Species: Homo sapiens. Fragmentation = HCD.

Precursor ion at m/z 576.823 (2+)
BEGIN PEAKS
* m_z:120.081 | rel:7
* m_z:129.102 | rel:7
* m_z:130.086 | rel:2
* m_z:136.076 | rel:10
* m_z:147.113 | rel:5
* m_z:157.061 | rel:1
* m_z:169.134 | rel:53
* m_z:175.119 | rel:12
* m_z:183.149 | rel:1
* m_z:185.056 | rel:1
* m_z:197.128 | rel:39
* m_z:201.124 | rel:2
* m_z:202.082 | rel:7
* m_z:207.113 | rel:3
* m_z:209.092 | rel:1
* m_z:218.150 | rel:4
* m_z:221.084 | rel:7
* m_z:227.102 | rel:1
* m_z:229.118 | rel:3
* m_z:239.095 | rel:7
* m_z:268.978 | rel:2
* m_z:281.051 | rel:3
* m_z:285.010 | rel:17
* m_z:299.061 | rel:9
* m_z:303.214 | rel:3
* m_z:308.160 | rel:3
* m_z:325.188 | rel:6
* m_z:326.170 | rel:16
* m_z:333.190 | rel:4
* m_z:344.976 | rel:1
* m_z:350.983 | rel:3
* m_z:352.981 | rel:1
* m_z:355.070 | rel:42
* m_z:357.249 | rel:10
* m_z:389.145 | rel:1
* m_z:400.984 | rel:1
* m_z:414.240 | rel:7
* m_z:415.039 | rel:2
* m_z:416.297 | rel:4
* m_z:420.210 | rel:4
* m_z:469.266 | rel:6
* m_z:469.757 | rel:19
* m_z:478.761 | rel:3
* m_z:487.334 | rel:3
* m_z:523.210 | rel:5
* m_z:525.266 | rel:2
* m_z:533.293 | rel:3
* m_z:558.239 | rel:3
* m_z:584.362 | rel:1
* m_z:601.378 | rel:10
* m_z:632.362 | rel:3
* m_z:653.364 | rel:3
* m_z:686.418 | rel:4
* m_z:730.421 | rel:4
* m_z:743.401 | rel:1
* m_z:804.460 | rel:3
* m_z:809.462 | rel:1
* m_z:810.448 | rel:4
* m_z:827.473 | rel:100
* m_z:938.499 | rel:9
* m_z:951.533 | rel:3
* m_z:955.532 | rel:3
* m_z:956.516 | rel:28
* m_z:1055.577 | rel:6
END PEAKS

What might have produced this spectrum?
PVQ[Deamidated]PENALKR - 99%

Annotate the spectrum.
169.134 is a2; 175.119 is y1; 197.128 is b2; 201.124 is int VQ[Deamidated]-CO; 227.102 is int Q[Deamidated]P; 229.118 is int VQ[Deamidated]; 303.214 is y2; 308.160 is b3-H2O; 326.170 is b3; 414.240 is y7++; 416.297 is y3; 469.757 is y8-H2O++; 478.761 is y8++; 487.334 is y4; 525.266 is int PENAL; 601.378 is y5; 653.364 is int PENALK; 730.421 is y6; 809.462 is y7-H2O; 810.448 is y7-NH3; 827.473 is y7; 938.499 is y8-H2O; 956.516 is y8; 1055.577 is y9

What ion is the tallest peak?
The ion y7 accounts for m/z 827.473: the last 7 residues (PENALKR), charge 1+.

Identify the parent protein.
Torsin-1A-interacting protein 1 (TOR1AIP1, Q5JTV8), residues 570 to 579.

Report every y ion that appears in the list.
y1, y2, y3, y4, y5, y6, y7, y8 and y9.

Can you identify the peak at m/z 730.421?
Peak at m/z 730.421, assigned y6: the last 6 residues (ENALKR), charge 1+.